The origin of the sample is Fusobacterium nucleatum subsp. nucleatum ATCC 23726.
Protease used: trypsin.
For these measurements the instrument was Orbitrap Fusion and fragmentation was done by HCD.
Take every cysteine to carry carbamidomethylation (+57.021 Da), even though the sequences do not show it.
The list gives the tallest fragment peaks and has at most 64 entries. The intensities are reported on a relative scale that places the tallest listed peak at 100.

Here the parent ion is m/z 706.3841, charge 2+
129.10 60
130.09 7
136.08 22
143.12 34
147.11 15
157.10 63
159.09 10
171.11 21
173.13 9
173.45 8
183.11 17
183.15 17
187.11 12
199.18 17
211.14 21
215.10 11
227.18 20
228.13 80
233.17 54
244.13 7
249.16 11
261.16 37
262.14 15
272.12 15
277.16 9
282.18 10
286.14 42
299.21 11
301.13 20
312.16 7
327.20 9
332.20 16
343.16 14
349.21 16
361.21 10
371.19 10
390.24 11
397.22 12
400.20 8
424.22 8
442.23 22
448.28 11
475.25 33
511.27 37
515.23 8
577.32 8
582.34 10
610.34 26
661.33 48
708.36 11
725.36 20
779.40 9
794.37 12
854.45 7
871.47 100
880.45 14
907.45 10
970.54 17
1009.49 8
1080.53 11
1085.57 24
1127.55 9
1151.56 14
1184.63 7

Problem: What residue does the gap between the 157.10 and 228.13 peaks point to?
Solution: The interval measures 71.03 and matches alanine (A), residue mass 71.04.

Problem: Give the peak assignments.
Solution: y1 (147.11); y2 (262.14); y3 (361.21); y4 (475.25); y5 (661.33); y7 (871.47); y8 (970.54); y9 (1085.57); y10 (1184.63); b2 (157.10); b3 (228.13); b4 (327.20); b5 (442.23); y1-NH3 (130.09); y2-H2O (244.13); y7-NH3 (854.45); b5-H2O (424.22); a2 (129.10); a4 (299.21); internal VA-CO (143.12); internal VA (171.11); internal PI-CO (183.15); internal VD-CO (187.11); internal PI (211.14); internal VD (215.10); internal AVD (286.14); internal WN (301.13); internal DVP (312.16); internal PIW (397.22); internal WNV (400.20); internal PIWN (511.27); internal WNVD (515.23); internal PIWNV (610.34); internal PIWNVD (725.36); imm(W) (159.09)

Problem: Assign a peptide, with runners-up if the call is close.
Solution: GVAVDVPIWNVDK (confidence 99%)

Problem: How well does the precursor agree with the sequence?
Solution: m/z calculated: 706.3826. Resulting error: +2.1 ppm.

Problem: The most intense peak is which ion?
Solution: Peak m/z 871.47 -> y7: the last 7 residues (PIWNVDK), charge 1+.